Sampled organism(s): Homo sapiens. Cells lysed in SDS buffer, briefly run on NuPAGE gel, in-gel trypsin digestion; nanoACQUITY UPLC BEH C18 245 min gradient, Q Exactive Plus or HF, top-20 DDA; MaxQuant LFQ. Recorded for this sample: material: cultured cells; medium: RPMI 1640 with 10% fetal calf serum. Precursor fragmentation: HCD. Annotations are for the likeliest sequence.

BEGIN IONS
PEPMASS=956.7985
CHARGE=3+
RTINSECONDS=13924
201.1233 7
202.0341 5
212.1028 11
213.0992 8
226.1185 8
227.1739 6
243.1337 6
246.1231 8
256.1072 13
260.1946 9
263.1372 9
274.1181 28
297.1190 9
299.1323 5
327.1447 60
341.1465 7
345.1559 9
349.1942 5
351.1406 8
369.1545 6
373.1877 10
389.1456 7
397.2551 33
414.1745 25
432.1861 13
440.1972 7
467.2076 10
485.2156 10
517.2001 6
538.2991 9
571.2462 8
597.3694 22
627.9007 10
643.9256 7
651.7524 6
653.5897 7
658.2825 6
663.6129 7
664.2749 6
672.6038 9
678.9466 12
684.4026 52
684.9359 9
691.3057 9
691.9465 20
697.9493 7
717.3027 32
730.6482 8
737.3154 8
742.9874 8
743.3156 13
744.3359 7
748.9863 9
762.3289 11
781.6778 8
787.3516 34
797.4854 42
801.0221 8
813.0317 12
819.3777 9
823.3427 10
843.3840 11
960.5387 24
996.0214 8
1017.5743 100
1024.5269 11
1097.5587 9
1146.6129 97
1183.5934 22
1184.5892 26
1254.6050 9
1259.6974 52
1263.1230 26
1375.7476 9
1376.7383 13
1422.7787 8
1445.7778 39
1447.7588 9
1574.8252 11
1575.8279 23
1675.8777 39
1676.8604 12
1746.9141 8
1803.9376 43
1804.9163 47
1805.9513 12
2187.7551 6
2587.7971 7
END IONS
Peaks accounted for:
mz,ion
260.19,y(2) +LK
397.26,y(3) +H
597.37,y(5) +SL
684.40,y(6) +S
797.49,y(7) +L
960.54,y(8) +Y
1017.57,y(9) +G
1146.61,y(10) +E
1259.70,y(11) +L
1445.78,y(12) +W
1574.83,y(13) +E
1675.88,y(14) +T
1746.91,y(15) +A
1803.94,y(16) +G
1097.56,y(20)²⁺
1183.59,y(22)²⁺ +GD
345.16,b(3) +ASW
432.19,b(4) +S
327.14,b(3)-H2O
414.17,b(4)-H2O
485.22,b(5)-H2O
201.12,int(LS)
243.13,int(LE)
246.12,int(SW-CO)
256.11,int(SW-H2O)
274.12,int(SW)
Best hit: ASWSAGDFGSVGATEWLEGYLSSLHLK
Confidence: 99%
Chemical formula: C131H190N32O41
Theoretical neutral mass: 2867.3766 Da
Precursor error: -1.0 ppm
Matched intensity: 54%
Bond coverage: 18 of 26
Source protein: Transferrin receptor protein 1 (TFRC, P02786)
Organism: Homo sapiens
Precursor neutral mass: 2867.374 Da
Residues whose order the peaks leave open: A1-W3, G6-D7, F8-V11, S23-L24, L26-K27